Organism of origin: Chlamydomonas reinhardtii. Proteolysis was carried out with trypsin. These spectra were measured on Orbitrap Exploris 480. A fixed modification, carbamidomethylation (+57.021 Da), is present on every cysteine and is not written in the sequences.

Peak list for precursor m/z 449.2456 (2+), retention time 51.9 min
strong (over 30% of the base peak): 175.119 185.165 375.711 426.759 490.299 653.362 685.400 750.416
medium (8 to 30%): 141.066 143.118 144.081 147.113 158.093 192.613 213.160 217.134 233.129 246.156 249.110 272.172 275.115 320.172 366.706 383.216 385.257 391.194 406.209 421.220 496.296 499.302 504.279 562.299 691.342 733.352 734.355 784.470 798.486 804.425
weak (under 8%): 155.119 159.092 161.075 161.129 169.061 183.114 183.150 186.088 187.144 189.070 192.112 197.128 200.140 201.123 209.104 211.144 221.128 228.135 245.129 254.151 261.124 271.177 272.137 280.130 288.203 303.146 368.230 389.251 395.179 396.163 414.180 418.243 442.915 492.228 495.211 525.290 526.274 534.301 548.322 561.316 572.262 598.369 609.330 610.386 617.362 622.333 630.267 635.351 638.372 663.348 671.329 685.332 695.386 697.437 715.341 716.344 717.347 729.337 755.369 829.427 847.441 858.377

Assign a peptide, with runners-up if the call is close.
FPYTTLR - 0.99

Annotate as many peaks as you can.
653.362 [y5], 175.119 [y1], 490.299 [y4], 375.711 [y6(2+)], 750.416 [y6], 158.093 [y1-NH3], 217.134 [a2], 366.706 [y6-H2O(2+)], 635.351 [y5-H2O], 389.251 [y3], 245.129 [b2], 271.177 [y2-NH3], 288.203 [y2]

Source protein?
SAC domain-containing protein (CHLRE_09g388750v5, A0A2K3DDN4), residues 4 to 10.

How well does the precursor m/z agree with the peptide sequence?
That is an error of +1.2 ppm, since the calculated m/z is 449.2451.

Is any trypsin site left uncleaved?
No missed cleavages.

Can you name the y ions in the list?
y1, y2, y3, y4, y5 and y6.